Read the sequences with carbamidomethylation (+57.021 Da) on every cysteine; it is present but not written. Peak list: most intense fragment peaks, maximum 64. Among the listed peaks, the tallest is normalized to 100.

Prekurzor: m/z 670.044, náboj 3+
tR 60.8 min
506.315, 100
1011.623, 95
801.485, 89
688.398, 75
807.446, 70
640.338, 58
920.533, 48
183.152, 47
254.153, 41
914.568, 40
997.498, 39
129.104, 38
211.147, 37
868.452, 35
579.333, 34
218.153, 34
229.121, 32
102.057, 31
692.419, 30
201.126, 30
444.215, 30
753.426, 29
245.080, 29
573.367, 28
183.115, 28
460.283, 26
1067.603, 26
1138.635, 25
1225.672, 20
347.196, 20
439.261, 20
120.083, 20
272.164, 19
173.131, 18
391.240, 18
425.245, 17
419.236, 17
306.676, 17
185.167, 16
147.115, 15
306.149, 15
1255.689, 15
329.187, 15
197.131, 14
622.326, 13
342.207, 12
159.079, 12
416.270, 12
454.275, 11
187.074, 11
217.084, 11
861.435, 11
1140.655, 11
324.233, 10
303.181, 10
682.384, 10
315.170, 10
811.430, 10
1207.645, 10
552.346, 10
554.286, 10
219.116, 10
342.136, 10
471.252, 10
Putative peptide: GEKEPVIDEPLIDILEAK
ID confidence: near certain
Modifications: none | Chemical formula: C90H150N20O31 | Share of listed intensity explained: 69% | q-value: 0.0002 | Measured neutral mass: 2007.110 Da | Residues whose order the peaks leave open: G1-E2, P5-V6
What each peak is: 147.115 is y1, 218.153 is y2, 347.196 is y3, 460.283 is y4, 573.367 is y5, 688.398 is y6, 801.485 is y7, 914.568 is y8, 1011.623 is y9, 506.315 is y9++, 1255.689 is y11, 187.074 is b2, 315.170 is b3, 444.215 is b4, 640.338 is b6, 753.426 is b7, 868.452 is b8, 997.498 is b9, 1207.645 is b11, 129.104 is y1-H2O, 201.126 is y2-NH3, 329.187 is y3-H2O, 622.326 is b6-H2O, 159.079 is a2, 183.152 is internal PL-CO, 197.131 is internal PV, 211.147 is internal PL, 217.084 is internal DE-CO, 229.121 is internal ID, 245.080 is internal DE, 324.233 is internal PLI, 342.136 is internal DEP, 342.207 is internal LID, 425.245 is internal PVID, 439.261 is internal EPVI, 454.275 is internal KEPV, 471.252 is internal DILE, 552.346 is internal PLIDI, 554.286 is internal PVIDE, 102.057 is immonium E
Probable second peptide in the scan: ISAFLDIYIQR, charge 2, m/z 669.88; its peaks: 272.164 is b3, 303.181 is y2, 416.270 is y3, 419.236 is b4, 579.333 is y4, 692.419 is y5, 807.446 is y6, 920.533 is y7, 1067.603 is y8, 1138.635 is y9, 1225.672 is y10

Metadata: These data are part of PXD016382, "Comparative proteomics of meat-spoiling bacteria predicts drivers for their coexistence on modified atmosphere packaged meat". Recorded for this sample: material: bacterial cells; medium: meat simulation medium; time: exponential growth phase. The digestion used trypsin. Fragmentation was carried out by HCD, with Q Exactive HF-X as the instrument.